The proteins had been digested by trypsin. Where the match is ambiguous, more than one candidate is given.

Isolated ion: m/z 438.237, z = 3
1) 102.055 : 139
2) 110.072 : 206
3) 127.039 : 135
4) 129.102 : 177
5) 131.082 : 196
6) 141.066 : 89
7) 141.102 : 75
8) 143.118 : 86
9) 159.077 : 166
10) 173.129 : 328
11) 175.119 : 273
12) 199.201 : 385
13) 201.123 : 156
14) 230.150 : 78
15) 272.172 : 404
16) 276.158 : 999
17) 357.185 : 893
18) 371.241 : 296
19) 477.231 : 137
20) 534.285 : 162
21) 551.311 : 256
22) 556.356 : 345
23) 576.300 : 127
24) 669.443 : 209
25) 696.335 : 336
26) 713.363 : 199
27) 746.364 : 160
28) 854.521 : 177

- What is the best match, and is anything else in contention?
  GTGNEGQLK(cam)VPR
Confidence: probable

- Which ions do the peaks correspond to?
  102.055 immonium E | 131.082 a2 | 141.066 b2-H2O | 159.077 b2 | 175.119 y1 | 272.172 y2 | 371.241 y3 | 556.356 y4 | 669.443 y5 | 854.521 y7

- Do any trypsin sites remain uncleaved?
  Missed sites: 0.

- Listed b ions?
  b2.